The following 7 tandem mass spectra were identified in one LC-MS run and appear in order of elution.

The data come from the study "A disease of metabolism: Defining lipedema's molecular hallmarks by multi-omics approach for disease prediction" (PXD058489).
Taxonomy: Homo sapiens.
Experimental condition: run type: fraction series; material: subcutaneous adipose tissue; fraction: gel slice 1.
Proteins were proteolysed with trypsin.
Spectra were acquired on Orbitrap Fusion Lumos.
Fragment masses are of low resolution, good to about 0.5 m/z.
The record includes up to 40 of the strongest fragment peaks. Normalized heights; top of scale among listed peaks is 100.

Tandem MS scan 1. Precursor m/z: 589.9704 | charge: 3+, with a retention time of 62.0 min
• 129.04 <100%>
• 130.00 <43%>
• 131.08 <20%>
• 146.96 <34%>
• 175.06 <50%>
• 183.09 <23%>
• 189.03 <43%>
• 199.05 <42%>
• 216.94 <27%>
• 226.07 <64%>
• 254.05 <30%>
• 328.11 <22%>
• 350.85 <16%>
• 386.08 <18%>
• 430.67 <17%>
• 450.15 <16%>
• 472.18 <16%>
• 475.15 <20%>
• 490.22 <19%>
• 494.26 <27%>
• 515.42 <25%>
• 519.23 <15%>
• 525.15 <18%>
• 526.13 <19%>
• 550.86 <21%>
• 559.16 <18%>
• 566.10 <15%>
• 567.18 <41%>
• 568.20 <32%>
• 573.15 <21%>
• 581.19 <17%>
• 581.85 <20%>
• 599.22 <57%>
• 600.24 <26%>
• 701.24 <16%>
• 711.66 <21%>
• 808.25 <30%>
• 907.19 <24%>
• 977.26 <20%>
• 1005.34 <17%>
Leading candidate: DTEPKPLEGTHLM(+15.99)GVK [99%]
Bonds covered: 7 of 15
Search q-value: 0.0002
Fragment matches: y1+ +K 146.96, y4+ +M(+15.99)GV 450.15, y6++ +HL 350.85, y9++ +EGT 494.26, y10++ +L 550.86, y11++ +P 599.22, b2+ +DT 216.94, y1-H2O+ 129.04, b2-H2O+ 199.05, b3-H2O+ 328.11, a2+ 189.03, y13+++ or b9-H2O++ 475.15

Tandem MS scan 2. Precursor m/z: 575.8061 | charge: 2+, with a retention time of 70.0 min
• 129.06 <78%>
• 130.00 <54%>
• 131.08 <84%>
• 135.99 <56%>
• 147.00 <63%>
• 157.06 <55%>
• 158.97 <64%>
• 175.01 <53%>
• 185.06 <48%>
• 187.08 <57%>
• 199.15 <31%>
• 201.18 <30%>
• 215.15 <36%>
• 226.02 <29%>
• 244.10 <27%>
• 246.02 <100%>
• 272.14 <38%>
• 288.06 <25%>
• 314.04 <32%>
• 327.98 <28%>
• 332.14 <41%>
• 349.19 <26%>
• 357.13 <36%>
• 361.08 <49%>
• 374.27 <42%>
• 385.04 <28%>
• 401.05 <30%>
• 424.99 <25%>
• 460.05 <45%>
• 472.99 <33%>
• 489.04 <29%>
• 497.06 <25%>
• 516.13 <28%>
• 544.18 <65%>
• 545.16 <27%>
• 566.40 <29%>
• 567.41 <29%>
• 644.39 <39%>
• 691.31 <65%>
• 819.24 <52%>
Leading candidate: ALM(+15.99)QFAVAQR [99%]
Bonds covered: 7 of 9
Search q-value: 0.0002
Fragment matches: y1+ +R 175.01, y3+ +AQ 374.27, y4+ +V 472.99, y5+ +A 544.18, y6+ +F 691.31, y7+ +Q 819.24, b2+ +AL 185.06, b3+ +M(+15.99) 332.14, b4+ +Q 460.05, b3-H2O+ 314.04, a2+ or y1-H2O+ 157.06, y5+ isotope 545.16

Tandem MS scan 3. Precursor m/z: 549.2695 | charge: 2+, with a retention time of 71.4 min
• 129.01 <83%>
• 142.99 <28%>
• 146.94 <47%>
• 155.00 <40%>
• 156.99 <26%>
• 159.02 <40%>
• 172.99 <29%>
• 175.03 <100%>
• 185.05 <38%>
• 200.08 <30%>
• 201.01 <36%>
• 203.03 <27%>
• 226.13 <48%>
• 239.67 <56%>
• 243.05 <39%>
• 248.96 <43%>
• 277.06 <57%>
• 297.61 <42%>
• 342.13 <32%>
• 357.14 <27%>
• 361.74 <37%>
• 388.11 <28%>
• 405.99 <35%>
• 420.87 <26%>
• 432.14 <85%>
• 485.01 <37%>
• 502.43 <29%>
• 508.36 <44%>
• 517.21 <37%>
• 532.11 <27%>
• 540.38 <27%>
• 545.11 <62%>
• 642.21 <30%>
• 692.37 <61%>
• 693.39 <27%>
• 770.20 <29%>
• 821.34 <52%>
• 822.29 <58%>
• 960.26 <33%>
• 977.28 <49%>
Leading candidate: M(+15.99)EEFIGTVR [99%]
Bonds covered: 5 of 8
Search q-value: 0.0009
Fragment matches: y1+ +R 175.03, y4+ +GTV 432.14, y5+ +I 545.11, y6+ +F 692.37, y7+ +E 821.34, b2+ +M(+15.99)E 277.06, b3+ +E 405.99, y1-H2O+ 156.99, y3-H2O+ 357.14, b3-H2O+ 388.11, a2+ 248.96, p-H2O++ 540.38, y6+ isotope 693.39

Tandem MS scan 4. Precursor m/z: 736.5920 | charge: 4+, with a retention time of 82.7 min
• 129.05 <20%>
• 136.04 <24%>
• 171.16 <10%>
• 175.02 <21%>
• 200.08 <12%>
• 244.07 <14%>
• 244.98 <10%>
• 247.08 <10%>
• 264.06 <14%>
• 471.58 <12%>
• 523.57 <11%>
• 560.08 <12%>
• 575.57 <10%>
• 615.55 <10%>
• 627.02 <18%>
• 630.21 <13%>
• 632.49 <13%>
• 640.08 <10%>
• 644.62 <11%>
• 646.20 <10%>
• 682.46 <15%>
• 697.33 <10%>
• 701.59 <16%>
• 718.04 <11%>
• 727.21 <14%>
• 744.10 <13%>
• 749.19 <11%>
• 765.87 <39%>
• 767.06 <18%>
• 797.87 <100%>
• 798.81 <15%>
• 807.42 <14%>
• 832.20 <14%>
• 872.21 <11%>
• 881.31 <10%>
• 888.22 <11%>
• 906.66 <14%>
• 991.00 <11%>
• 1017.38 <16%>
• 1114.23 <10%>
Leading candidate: SGASGPENFQVGSMPPAQQQITSGQM(+15.99)HR [90%]
Bonds covered: 5 of 27
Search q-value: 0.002
Fragment matches: y1+ +R 175.02, y7+ 832.20, y14++ 797.87, y24+++ 881.31, b18++ 872.21, b20-H2O++ 991.00

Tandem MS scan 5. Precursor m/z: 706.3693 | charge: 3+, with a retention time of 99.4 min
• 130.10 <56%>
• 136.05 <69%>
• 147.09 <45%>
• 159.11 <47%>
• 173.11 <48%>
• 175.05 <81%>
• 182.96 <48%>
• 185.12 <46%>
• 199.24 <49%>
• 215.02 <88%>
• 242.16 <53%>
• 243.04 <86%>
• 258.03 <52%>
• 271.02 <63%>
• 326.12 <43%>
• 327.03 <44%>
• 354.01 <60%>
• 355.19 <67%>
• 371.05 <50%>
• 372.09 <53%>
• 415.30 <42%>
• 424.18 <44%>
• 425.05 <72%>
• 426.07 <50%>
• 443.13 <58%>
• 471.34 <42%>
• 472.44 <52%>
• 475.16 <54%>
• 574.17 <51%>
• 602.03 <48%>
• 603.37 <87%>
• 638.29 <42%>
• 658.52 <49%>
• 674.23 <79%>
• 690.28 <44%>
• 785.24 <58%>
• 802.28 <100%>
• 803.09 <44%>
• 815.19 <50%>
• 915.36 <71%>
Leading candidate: LELNSM(+15.99)QEQLIQAQNTLK [90%]
Bonds covered: 7 of 17
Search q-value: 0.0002
Fragment matches: y1+ +K 147.09, y4+ +NTL 475.16, y5+ +Q 603.37, y6+ +A 674.23, y7+ +Q 802.28, y8+ +I 915.36, b2+ +LE 243.04, b11++ 658.52, a2+ 215.02, y7+ isotope 803.09

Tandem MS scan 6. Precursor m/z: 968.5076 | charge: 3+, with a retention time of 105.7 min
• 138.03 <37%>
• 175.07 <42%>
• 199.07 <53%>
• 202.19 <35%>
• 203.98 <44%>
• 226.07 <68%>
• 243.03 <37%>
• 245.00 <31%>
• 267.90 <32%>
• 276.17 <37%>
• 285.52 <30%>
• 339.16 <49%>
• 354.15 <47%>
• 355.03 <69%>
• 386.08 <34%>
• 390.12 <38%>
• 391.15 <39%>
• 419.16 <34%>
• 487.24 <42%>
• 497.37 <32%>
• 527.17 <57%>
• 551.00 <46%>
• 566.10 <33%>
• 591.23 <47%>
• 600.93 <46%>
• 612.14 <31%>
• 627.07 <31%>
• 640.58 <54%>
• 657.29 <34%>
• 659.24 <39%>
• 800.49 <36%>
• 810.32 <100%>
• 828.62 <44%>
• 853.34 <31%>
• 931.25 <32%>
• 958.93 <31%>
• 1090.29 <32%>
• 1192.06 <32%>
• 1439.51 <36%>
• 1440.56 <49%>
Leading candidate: QPIPASSM(+15.99)PQQIGIPTSSLTQVVHSAGR [90%]
Bonds covered: 7 of 27
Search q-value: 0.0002
Fragment matches: y1+ +R 175.07, y4+ +SAG 390.12, y5+ +H 527.17, y8+ +QVV 853.34, b2+ +QP 226.07, b3+ +I 339.16, b21++ 1090.29, b4-NH3+ 419.16, b8-H2O+ 810.32

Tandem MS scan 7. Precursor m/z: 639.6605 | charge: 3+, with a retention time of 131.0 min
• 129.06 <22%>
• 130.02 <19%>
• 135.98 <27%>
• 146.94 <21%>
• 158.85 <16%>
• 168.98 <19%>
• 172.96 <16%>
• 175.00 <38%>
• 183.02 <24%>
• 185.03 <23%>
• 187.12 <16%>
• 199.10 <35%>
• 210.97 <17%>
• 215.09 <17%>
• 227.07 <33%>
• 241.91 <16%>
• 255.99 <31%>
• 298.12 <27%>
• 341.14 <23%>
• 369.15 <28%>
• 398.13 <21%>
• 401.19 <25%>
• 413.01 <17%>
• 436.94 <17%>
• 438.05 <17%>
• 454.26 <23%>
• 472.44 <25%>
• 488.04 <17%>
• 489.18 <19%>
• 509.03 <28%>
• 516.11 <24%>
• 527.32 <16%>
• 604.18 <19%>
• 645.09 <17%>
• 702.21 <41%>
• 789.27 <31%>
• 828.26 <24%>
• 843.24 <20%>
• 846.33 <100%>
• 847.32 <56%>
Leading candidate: LLAALMDDEVGSGEDLLR [99%]
Bonds covered: 10 of 17
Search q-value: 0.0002
Fragment matches: y1+ +R 175.00, y3+ +LL 401.19, y4+ +D 516.11, y6+ +GE 702.21, y7+ +S 789.27, y8+ +G 846.33, b2+ +LL 227.07, b3+ +A 298.12, b4+ +A 369.15, b8+ 843.24, b10-H2O++ 527.32, a2+ 199.10, a4+ 341.14, a5+ 454.26, y8+ isotope 847.32